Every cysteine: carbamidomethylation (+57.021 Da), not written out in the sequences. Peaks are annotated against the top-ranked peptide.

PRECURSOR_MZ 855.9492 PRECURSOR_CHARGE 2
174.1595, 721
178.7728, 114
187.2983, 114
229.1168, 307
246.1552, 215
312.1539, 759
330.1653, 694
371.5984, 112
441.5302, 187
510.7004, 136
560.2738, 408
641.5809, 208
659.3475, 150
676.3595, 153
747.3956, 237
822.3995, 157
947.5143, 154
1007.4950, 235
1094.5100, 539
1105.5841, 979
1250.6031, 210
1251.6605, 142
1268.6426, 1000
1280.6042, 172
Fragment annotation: 229.12 b2, 312.15 b3-H2O, 330.17 b3, 676.36 y6, 747.40 y7, 947.51 y9, 1105.58 y11, 1268.64 y12
Top hit: LDTIYGTTVANSSQLK [0.90]
Monoisotopic mass: 1709.8836 Da
Mass error: +0.2 ppm
Share of listed intensity explained: 53%
Cleavages seen: 7 of 15
Protein: Large ribosomal subunit protein uL4 (rpl-4, O02056)
Position in protein: 259-274
Protein's organism: Caenorhabditis elegans
Measured neutral mass: 1709.884 Da
Order not fixed by the main ion series: L1-D2, G6-T7, T8-V9, N11-K16

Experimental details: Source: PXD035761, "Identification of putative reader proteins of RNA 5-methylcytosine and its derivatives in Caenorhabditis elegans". Sample species: Caenorhabditis elegans. Experimental condition: material: whole worm lysate, RNA bait pulldown; time: gravid adult; medium: NGM plates with E. coli HB101. Digest: trypsin. Spectra from Q Exactive. These are deconvoluted peaks, so an ion of higher charge, the precursor included, can appear at its 1+ m/z.